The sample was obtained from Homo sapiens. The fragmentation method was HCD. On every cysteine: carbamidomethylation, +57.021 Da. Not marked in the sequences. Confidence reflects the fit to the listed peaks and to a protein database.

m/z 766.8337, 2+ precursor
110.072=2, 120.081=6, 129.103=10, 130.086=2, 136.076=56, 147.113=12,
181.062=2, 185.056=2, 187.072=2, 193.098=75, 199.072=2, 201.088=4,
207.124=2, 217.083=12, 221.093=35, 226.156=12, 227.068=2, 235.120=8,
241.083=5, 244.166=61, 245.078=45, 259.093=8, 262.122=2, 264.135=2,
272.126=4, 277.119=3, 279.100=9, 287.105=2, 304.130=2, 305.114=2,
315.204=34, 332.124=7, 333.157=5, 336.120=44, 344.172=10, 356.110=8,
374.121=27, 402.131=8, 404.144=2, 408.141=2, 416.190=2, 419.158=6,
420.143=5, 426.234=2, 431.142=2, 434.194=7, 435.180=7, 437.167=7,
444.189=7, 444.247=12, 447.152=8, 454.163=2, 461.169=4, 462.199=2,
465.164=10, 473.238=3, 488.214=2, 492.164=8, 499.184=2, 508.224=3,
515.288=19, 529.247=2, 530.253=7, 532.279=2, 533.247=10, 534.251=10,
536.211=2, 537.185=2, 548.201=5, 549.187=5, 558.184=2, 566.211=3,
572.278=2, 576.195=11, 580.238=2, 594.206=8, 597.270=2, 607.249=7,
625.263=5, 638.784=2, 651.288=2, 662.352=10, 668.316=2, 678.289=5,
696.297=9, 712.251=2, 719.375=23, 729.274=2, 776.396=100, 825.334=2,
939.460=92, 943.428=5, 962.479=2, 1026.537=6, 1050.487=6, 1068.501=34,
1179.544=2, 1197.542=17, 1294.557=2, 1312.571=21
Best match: GYDEEYGGFAEAPK 99%
PTMs: none
Chemical formula: C69H93N15O25
Theoretical neutral mass: 1531.6467 Da
Precursor mass error: +4.0 ppm
Cleavages seen: 12 of 13
Protein: Spermatogenesis-associated protein 20 (SPATA20, Q8TB22)
Protein positions: 254-267
Fragment annotation: 120.08 imm. F, 129.10 y1-H2O, 130.09 y1-NH3, 136.08 imm. Y, 147.11 y1, 193.10 a2, 201.09 internal-AE, 217.08 internal-DE-CO, 221.09 b2, 226.16 y2-H2O, 227.07 internal-DE-H2O, 241.08 internal-EE-H2O, 244.17 y2, 245.08 internal-DE, 259.09 internal-EE, 272.13 internal-AEA, 279.10 internal-YD, 315.20 y3, 333.16 internal-GGFA, 336.12 b3, 356.11 internal-DEE-H2O, 374.12 internal-DEE, 408.14 internal-YDE, 426.23 y4-H2O, 437.17 a4, 444.25 y4, 447.15 b4-H2O, 465.16 b4, 515.29 y5, 537.19 internal-YDEE, 566.21 a5, 576.20 b5-H2O, 594.21 b5, 662.35 y6, 719.38 y7, 776.40 y8, 939.46 y9, 1050.49 y10-H2O, 1068.50 y10, 1179.54 y11-H2O, 1197.54 y11, 1294.56 y12-H2O, 1312.57 y12